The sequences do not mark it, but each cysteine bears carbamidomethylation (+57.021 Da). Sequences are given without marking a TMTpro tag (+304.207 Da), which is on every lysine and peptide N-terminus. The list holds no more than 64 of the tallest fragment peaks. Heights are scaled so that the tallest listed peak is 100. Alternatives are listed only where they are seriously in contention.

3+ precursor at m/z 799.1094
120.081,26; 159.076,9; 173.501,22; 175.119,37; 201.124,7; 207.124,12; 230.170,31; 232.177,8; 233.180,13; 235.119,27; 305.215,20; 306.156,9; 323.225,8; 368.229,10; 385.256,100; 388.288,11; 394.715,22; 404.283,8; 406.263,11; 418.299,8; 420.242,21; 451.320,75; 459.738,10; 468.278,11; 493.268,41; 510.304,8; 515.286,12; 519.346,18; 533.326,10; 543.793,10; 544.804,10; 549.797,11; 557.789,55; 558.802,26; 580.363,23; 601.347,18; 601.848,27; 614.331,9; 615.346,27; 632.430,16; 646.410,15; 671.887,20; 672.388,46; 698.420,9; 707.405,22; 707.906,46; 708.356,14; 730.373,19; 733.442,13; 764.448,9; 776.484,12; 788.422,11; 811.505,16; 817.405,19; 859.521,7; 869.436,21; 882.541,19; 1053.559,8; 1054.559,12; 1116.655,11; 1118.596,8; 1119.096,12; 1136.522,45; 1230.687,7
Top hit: DRPDLQSIIALCEEK 0.99
Modifications: only the fixed ones
Chemical formula: C91[13C]14H177N23[15N]4O33S
Monoisotopic mass: 2394.3074 Da
Error: -0.4 ppm
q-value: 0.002
Observed mass: 2394.306 Da
Residues the ladder does not order: R2-D4, L5-Q6, C12-E13
Marked peaks:
y1	451.320
b8 2+	615.346
b7 2+	558.802
y2	580.363
b4 2+	394.715
b10 2+	707.405
y4	869.436
b1	420.242
b9 2+	671.887
intact tag	305.215
b6 2+	515.286
b4	788.422
b7-H2O 2+	549.797
y6	1053.559

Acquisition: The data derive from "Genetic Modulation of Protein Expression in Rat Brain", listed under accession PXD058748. Sample: Rattus norvegicus. Sample conditions: material: whole brain. Digest: trypsin. Setup: Orbitrap Fusion, HCD.